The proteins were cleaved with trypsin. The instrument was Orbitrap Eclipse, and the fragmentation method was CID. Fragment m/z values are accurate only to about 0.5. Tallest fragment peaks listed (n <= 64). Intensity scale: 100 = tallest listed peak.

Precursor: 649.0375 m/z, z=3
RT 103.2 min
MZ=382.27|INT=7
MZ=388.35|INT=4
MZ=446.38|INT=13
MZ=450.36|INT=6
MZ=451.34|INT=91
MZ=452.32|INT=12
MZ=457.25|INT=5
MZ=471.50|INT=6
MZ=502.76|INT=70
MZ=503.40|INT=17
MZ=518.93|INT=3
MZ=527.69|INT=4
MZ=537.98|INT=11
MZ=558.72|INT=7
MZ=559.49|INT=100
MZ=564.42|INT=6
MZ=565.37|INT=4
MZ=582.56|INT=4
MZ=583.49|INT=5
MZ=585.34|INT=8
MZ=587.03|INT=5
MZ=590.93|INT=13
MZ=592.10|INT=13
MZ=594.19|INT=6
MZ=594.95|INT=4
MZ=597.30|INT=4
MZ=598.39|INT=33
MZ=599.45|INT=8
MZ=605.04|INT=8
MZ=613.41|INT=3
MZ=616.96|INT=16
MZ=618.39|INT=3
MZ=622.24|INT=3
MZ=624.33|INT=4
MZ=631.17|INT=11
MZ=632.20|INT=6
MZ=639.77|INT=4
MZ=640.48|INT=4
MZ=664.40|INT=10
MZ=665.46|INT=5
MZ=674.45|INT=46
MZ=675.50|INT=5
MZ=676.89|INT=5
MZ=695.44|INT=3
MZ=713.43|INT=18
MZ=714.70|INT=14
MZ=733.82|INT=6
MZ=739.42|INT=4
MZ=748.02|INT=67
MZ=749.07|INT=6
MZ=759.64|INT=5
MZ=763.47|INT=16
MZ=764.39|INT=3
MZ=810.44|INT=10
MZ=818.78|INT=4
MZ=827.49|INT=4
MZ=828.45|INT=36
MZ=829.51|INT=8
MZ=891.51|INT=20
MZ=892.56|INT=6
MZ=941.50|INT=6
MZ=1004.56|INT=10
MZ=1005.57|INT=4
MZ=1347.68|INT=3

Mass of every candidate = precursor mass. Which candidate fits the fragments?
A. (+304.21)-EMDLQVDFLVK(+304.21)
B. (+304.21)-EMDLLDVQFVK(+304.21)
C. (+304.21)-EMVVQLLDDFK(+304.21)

C
Matching b and y ions: 3 for A, 2 for B and 14 for C.

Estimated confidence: almost certain, 99%
Matched peaks:
451.34 → y(1)
598.39 → y(2)
713.43 → y(3)
828.45 → y(4)
941.50 → y(5)
471.50 → y(5)²⁺
664.40 → b(3)
763.47 → b(4)
891.51 → b(5)
446.38 → b(5)²⁺
1004.56 → b(6)
502.76 → b(6)²⁺
559.49 → b(7)²⁺
616.96 → b(8)²⁺
1347.68 → b(9)
674.45 → b(9)²⁺
748.02 → b(10)²⁺
695.44 → y(3)-H2O
810.44 → y(4)-H2O
452.32 → y(1) 13C
599.45 → y(2) 13C
764.39 → b(4) 13C
829.51 → y(4) 13C
892.56 → b(5) 13C
1005.57 → b(6) 13C